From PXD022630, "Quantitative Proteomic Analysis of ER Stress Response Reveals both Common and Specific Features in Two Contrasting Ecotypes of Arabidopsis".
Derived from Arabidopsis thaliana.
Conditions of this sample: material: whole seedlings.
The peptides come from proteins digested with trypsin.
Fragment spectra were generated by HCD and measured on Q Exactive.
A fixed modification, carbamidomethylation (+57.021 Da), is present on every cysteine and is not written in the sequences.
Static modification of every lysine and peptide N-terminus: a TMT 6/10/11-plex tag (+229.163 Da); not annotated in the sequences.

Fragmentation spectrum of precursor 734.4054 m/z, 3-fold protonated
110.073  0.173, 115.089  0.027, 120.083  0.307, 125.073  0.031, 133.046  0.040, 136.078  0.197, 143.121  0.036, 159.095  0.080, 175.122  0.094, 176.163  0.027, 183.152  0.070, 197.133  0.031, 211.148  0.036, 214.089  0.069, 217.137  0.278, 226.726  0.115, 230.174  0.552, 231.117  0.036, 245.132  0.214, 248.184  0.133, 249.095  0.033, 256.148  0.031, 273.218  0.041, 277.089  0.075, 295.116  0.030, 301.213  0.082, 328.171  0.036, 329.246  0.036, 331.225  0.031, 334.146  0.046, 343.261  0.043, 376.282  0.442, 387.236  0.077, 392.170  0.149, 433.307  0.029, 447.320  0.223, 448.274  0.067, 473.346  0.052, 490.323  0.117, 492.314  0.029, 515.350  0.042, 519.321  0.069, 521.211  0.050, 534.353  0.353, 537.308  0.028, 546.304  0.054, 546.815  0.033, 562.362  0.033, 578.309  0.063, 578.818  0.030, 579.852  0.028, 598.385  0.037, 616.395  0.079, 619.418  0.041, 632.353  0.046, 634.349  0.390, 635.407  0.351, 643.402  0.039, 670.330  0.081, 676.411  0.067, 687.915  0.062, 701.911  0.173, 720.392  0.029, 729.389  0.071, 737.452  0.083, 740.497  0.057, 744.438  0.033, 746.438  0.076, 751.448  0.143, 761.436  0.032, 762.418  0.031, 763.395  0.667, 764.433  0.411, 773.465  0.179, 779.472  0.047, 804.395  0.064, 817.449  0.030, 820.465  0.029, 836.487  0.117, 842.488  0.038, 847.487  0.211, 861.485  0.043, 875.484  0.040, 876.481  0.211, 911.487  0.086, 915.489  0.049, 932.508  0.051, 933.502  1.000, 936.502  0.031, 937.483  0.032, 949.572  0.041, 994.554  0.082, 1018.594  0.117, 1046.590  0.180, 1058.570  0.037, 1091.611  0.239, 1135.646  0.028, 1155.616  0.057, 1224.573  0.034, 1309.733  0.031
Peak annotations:
* 376.282 = y1 +K
* 447.320 = y2 +A
* 534.353 = y3 +S
* 635.407 = y4 +T
* 911.487 = y6 +M[+15.9949]E
* 1155.616 = y8 +PF
* 578.309 = y8++
* 301.213 = b1 +A
* 519.321 = b3 +FA
* 634.349 = b4 +D
* 763.395 = b5 +E
* 876.481 = b6 +I
* 933.502 = b7 +G
* 1046.590 = b8 +I
* 746.438 = y5-H2O
* 847.487 = y6-CH4SO
* 994.554 = y7-CH4SO
* 1091.611 = y8-CH4SO
* 546.304 = y8-CH4SO++
* 915.489 = b7-H2O
* 273.218 = a1
* 1018.594 = a8
* 183.152 = int. IP-CO
* 211.148 = int. IP
* 217.137 = int. PF-CO
* 245.132 = int. PF
* 249.095 = int. M[+15.9949]E-CO
* 277.089 = int. M[+15.9949]E
* 295.116 = int. FM[+15.9949]
* 334.146 = int. FAD
* 392.170 = int. PFM[+15.9949]
* 521.211 = int. PFM[+15.9949]E
* 120.083 = imm(F)
* 230.174 = tag ion
* 546.815 = y8-CH4SO++ isotope
* 578.818 = y8++ isotope
Rank 1: AFADEIGIPFM[+15.9949]ETSAK
Est. probability: 99%
Modified residues: oxidation on M11; Calculated mass: 2200.1492 Da; Precursor error: +20.5 ppm; Bonds covered: 12 of 15; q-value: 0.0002